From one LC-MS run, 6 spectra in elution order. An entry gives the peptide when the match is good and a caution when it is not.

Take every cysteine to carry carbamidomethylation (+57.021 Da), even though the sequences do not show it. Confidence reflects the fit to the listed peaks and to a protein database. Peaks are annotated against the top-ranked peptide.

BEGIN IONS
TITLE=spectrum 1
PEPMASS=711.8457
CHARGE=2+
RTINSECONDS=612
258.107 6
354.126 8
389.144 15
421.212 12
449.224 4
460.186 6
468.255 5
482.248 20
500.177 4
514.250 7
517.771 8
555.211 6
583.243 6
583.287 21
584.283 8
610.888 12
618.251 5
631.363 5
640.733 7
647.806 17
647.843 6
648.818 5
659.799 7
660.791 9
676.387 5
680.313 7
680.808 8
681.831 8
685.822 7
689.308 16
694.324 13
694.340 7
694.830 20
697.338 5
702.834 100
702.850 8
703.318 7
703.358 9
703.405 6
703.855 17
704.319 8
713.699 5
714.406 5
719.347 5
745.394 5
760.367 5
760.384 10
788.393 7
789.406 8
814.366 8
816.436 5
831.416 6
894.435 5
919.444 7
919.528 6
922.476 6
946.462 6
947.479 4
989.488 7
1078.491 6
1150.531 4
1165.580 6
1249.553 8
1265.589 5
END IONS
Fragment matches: 702.834: parent-H2O(2+) | 583.287: y11(2+) | 482.248: y9(2+) | 647.806: y12(2+) | 389.144: b3 | 517.771: y10(2+) | 788.393: y7-NH3 | 703.318: parent-NH3(2+) | 460.186: b4 | 946.462: y9-NH3 | 258.107: b2 | 1165.580: y11 | 631.363: y5 | 618.251: b6
Suggested sequence: QEMASASSSQR(me2)GR 0.75 or QEMASASSSQRGR(me2) 0.05
Same sequence; the site is what is uncertain.
Precursor neutral mass: 1421.677 Da

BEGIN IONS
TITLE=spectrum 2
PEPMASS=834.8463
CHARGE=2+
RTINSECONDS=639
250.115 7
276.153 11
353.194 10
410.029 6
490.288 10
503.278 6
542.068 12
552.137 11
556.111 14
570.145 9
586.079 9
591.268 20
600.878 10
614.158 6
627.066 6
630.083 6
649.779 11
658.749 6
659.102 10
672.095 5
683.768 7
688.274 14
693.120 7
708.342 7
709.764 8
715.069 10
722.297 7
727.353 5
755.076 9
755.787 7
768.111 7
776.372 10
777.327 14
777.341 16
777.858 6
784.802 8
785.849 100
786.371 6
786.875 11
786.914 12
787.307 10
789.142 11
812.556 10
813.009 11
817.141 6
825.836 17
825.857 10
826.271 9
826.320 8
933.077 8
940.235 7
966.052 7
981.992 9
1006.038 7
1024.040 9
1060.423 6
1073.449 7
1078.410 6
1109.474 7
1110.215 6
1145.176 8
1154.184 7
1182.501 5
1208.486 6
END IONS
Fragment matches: 785.849: parent-H3PO4(2+) | 591.268: y5 | 825.836: parent-H2O(2+) | 777.327: y7 | 688.274: y6-H2O | 276.153: y2 | 353.194: b3-H2O | 826.320: parent-NH3(2+) | 1109.474: b10-H3PO4 | 708.342: b6-NH3 | 1060.423: b9-H2O | 1078.410: b9
Suggested sequence: KQNPEQS(ph)ADEDAEK 0.45
Precursor neutral mass: 1667.678 Da

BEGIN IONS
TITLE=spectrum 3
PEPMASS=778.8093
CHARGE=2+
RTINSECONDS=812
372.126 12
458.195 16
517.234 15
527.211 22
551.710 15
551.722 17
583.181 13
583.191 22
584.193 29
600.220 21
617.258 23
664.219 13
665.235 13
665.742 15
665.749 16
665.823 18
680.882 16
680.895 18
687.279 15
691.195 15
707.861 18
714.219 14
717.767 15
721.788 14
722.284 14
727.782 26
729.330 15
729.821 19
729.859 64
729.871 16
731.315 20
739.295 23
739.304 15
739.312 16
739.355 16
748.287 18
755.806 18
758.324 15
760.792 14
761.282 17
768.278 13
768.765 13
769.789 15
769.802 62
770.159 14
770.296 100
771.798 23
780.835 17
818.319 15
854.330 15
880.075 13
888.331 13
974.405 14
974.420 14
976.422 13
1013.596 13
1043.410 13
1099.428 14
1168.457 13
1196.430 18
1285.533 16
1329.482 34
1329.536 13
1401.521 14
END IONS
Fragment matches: 770.296: parent-NH3(2+) | 769.802: parent-H2O(2+) | 1329.482: y11 | 739.295: y5 | 583.191: y4 | 729.821: parent-H3PO4(2+) | 1196.430: y10-H2O | 458.195: b4 | 854.330: y6 | 665.742: y11(2+) iso1 | 818.319: b8 | 974.420: b9 | 1099.428: y9 | 721.788: y12(2+) | 722.284: y12(2+) iso1 | 1401.521: b12 | 665.235: y11(2+)
Suggested sequence: NIDDGTSDRPY(ph)SH 0.98
Chemical formula: C60H90N19O28P | Calculated monoisotopic mass: 1555.5940 Da | Explained intensity: 34% | Precursor neutral mass: 1555.604 Da | Cleavage: one end was not made by the enzyme | Residues the ladder does not order: G5-S7, P10-S12

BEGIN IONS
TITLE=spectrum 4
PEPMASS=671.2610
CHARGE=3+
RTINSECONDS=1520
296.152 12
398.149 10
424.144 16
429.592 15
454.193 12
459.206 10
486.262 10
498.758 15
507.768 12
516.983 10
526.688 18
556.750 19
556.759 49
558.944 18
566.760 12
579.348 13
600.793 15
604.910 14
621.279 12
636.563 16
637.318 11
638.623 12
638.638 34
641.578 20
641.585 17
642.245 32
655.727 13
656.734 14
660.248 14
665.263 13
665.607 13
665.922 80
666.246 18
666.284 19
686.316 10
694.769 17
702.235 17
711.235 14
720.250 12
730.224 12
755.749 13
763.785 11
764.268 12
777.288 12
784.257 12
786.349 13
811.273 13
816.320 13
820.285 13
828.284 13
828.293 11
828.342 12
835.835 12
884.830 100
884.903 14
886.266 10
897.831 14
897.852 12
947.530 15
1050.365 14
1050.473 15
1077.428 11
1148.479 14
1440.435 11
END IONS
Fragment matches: 884.830: y14(2+) | 424.144: y6-NH3(2+) | 711.235: y11-H2O(2+) | 897.831: b14(2+) | 1050.365: y8 | 1148.479: b10 | 665.263: parent-H2O(3+) | 655.727: y10(2+) | 828.284: y13(2+) | 720.250: y11(2+) | 621.279: y5 | 1077.428: b9 | 486.262: b4 | 459.206: internal LESE
Suggested sequence: DKLESEMEDAY(ph)HEHQA 0.99
Chemical formula: C80H119N22O35PS | Calculated monoisotopic mass: 2010.7667 Da | Explained intensity: 24% | Precursor neutral mass: 2010.761 Da | Cleavage: one end was not made by the enzyme | Residues the ladder does not order: D1-K2, M7-E8, H12-H14, Q15-A16

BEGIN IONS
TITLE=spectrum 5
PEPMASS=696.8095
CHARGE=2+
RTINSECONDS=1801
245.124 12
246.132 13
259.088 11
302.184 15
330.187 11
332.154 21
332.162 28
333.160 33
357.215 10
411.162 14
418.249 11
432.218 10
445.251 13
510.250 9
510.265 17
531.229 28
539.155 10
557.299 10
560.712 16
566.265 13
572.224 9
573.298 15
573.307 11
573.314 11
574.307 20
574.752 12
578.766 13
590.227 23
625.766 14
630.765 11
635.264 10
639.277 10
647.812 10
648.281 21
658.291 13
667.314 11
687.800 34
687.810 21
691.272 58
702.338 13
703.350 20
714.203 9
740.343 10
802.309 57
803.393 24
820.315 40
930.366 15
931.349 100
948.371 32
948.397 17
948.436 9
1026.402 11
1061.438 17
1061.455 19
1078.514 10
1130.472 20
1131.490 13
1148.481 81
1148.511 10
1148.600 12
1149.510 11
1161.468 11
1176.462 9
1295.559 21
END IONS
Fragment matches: 931.349: y7-NH3 | 1148.481: y9 | 691.272: y5 | 802.309: y6-H2O | 820.315: y6 | 687.800: parent-H2O(2+) | 948.371: y7 | 332.162: b3 | 531.229: y8(2+) | 803.393: b7 | 590.227: y4 | 648.281: y10(2+) | 1295.559: y10 | 1130.472: y9-H2O | 1061.455: y8 | 930.366: y7-H2O | 445.251: b4 | 702.338: b6 | 245.124: b2 | 574.752: y9(2+) | 573.307: b5 | 639.277: y10-H2O(2+) | 647.812: parent-H3PO4(2+)
Suggested sequence: PFSLQETY(ph)EAK 0.99
Chemical formula: C60H90N13O23P | Calculated monoisotopic mass: 1391.6010 Da | Explained intensity: 56% | Precursor neutral mass: 1391.604 Da | Residues the ladder does not order: Y8-K11

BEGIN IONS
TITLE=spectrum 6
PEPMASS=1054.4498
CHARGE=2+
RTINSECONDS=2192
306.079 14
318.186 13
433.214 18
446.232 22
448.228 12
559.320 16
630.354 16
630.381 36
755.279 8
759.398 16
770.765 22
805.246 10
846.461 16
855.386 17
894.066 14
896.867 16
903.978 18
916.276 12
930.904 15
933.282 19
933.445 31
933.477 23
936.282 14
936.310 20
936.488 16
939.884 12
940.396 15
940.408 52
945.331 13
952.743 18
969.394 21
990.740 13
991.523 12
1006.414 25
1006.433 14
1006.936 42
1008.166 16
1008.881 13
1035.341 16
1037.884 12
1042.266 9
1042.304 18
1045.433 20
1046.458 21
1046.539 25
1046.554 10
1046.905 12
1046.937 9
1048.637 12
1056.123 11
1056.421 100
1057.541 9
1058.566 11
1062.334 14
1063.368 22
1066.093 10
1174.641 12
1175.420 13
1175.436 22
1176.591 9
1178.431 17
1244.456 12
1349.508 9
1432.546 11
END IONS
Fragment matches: 933.477: y9 | 1175.436: b9 | 446.232: y4 | 1045.433: parent-H2O(2+) | 630.354: y6 | 759.398: y7 | 559.320: y5 | 1062.334: b8 | 916.276: b7-H2O | 1244.456: b10-H2O | 1046.554: y10 | 805.246: b6 | 1349.508: b11
Suggested sequence: MVSDEY(ph)EQLSSEALEAAR 0.85
Chemical formula: C84H135N22O37PS | Calculated monoisotopic mass: 2106.8817 Da | Explained intensity: 17% | Precursor neutral mass: 2106.885 Da | Cleavage: one end was not made by the enzyme | Residues the ladder does not order: M1-Y6, E7-Q8, E15-R18

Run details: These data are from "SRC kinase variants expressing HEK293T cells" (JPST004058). The sample originates from Homo sapiens. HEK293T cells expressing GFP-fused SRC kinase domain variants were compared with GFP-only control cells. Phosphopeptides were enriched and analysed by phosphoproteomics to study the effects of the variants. Recorded for this sample: strain: HEK293T; material: cell lysate; extract: TiO2 phosphopeptide enrichment. Digestion enzyme: trypsin.